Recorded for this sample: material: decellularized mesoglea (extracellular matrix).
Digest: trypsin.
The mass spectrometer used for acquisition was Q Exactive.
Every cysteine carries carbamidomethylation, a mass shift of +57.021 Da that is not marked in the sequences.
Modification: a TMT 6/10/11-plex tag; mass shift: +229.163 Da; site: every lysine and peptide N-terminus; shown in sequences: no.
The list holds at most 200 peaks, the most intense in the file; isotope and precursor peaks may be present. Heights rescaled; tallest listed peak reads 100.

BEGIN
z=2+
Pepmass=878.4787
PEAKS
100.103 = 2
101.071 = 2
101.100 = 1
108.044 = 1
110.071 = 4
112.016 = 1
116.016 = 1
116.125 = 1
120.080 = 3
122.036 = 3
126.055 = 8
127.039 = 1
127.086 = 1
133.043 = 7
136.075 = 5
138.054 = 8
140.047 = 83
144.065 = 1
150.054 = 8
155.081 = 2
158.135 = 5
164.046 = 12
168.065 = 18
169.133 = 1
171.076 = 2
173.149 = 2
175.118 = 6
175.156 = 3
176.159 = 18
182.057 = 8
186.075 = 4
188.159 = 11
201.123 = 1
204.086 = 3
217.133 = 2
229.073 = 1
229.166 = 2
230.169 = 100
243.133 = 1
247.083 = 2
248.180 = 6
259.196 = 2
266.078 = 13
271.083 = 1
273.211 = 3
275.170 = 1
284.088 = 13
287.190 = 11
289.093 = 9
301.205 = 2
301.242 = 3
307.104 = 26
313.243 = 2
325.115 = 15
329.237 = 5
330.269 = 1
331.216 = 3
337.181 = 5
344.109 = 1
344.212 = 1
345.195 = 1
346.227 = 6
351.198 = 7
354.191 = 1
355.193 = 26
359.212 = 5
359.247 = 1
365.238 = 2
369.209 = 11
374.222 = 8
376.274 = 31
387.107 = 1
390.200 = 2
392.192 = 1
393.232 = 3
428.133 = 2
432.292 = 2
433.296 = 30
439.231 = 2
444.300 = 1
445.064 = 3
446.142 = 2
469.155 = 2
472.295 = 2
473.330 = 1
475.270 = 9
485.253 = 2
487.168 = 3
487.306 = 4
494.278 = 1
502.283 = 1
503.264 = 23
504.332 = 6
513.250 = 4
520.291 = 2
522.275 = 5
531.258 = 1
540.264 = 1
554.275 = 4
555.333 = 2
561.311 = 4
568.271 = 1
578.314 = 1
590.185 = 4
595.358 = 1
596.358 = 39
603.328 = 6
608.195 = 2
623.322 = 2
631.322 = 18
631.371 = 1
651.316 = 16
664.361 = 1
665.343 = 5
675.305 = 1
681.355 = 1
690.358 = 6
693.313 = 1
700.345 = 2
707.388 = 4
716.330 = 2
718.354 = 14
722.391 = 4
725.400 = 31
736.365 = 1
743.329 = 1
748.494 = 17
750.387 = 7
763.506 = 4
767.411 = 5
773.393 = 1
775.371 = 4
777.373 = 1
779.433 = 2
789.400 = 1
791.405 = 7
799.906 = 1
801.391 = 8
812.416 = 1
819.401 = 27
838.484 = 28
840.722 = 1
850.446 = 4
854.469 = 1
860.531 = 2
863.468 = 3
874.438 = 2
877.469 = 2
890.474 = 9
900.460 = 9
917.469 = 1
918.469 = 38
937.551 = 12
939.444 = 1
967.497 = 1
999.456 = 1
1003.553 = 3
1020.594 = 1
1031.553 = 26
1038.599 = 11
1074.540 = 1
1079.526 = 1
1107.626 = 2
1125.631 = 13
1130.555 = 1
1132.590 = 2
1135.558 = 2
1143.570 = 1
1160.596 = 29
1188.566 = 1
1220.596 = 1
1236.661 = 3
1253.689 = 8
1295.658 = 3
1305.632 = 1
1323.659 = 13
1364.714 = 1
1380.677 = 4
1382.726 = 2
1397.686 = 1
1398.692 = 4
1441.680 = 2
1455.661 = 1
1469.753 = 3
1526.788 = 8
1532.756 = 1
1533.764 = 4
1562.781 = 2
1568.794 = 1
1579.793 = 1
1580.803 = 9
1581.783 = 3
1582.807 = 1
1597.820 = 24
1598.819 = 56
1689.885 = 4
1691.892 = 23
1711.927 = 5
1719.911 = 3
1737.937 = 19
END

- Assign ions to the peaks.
  y1 376.274, y2 433.296, y3 596.358, y4 725.400, y5 838.484, y6 937.551, y7 1038.599, y8 1125.631, y9 1253.689, y10 1382.726, y11 1469.753, b1 287.190, b2 374.222, b3 503.264, b4 631.322, b5 718.354, b6 819.401, b7 918.469, b8 1031.553, b9 1160.596, b10 1323.659, b11 1380.677, y1-NH3 359.247, y4-H2O 707.388, y7-H2O 1020.594, y8-H2O 1107.626, y9-NH3 1236.661, y10-H2O 1364.714, b3-H2O 485.253, b5-H2O 700.345, b6-H2O 801.391, b7-H2O 900.460, b9-NH3 1143.570, a1 259.196, a2 346.227, a3 475.270, a4 603.328, a5 690.358, a6 791.405, a7 890.474, a8 1003.553, a10 1295.658, Q immonium 101.071, Y immonium 136.075, intact tag 230.169

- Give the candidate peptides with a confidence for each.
  GSEQSTVIEYGK (confidence 99%)

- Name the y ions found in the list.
  y1, y2, y3, y4, y5, y6, y7, y8, y9, y10 and y11.

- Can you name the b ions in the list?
  b1, b2, b3, b4, b5, b6, b7, b8, b9, b10 and b11.

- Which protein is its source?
  MACPF domain-containing protein (NEMVEDRAFT_v1g196264, A7RF42), residues 670 to 681.